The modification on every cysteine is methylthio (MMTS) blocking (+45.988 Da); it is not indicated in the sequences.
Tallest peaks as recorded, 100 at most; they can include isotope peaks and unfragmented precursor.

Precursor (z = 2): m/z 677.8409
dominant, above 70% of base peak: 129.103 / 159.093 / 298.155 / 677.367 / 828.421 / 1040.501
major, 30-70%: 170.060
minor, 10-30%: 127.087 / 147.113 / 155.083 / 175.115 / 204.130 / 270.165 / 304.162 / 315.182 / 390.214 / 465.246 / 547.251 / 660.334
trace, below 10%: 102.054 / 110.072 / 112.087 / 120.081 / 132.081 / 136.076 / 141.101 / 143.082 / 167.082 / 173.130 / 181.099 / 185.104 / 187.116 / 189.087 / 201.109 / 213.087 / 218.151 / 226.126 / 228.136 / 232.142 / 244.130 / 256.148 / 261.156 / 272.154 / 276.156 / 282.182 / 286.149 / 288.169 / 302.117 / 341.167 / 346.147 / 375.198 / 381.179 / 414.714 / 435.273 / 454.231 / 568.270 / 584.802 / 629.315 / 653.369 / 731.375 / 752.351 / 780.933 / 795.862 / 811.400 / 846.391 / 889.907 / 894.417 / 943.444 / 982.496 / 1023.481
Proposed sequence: WKPDPALGDNNK (0.99)
Matched intensity: 60%; Backbone bonds with an ion: 10 of 11; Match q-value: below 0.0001; Residues whose order the peaks leave open: G8-D9
Fragment assignments:
147.113 y1
261.156 y2
375.198 y3
547.251 y5
660.334 y6
731.375 y7
828.421 y8
414.714 y8^2+
943.444 y9
1040.501 y10
584.802 y11^2+
315.182 b2
129.103 y1-18
244.130 y2-17
811.400 y8-17
1023.481 y10-17
298.155 b2-17
213.087 int. PD
282.182 int. PAL
381.179 int. PDPA
454.231 int. PALGD
568.270 int. PALGDN
159.093 immonium W

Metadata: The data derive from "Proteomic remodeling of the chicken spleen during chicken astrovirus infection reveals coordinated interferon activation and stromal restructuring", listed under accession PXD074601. The sample was taken from Gallus gallus. Sample conditions: strain: specific-pathogen-free White Leghorn; material: spleen; time: 4 days post-infection. The digesting enzyme was trypsin. Note that the instrument was Q Exactive.